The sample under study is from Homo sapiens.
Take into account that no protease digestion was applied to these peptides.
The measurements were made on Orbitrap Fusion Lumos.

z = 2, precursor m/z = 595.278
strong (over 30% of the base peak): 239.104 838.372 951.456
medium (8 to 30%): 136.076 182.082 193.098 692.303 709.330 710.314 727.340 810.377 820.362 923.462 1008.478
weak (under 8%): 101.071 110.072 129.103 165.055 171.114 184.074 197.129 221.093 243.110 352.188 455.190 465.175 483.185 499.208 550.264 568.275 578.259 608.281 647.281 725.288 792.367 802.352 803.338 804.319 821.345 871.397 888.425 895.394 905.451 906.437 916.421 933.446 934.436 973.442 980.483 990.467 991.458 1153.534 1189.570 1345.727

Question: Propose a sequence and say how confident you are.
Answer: ETDHINQIGY
ID confidence: 0.99
Other candidates: none close

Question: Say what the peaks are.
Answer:
838.372	b7
239.104	y2
951.456	b8
182.082	y1
820.362	b7-H2O
1008.478	b9
692.303	b6-H2O
710.314	b6
923.462	a8
810.377	a7
136.076	imm. Y
483.185	b4
933.446	b8-H2O
934.436	b8-NH3
578.259	b5-H2O
991.458	b9-NH3
465.175	b4-H2O
352.188	y3
821.345	b7-NH3
990.467	b9-H2O
101.071	imm. Q
455.190	a4
171.114	int IG
243.110	int NQ
221.093	y2-H2O
110.072	imm. H
980.483	a9